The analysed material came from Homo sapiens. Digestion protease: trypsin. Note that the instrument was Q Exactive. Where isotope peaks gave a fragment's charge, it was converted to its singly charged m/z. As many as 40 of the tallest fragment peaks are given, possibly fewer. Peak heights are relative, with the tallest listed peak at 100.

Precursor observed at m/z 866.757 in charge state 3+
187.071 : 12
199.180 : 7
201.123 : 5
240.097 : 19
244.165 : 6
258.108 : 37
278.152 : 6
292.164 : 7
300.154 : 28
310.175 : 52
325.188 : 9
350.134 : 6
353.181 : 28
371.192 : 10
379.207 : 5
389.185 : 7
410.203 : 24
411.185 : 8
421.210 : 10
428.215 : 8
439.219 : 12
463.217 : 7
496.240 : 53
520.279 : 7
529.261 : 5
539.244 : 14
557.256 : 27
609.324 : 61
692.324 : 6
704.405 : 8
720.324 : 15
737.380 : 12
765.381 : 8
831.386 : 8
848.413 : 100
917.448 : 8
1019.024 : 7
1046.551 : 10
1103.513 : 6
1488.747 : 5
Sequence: IIFHENYN(+0.98)AGTYQNDIALIEMK
Match confidence: more likely than not, 75%
Competing matches: IIFHEN(+0.98)YNAGTYQNDIALIEMK (less likely, 5%)
Localization is not certain.
Protein's organism: Homo sapiens
Measured neutral mass: 2597.249 Da
Assignments for the first candidate:
199.18 a2
278.15 y2
389.19 y3-H2O
520.28 y4
704.41 y6
917.45 b7
1046.55 y9
1103.51 b9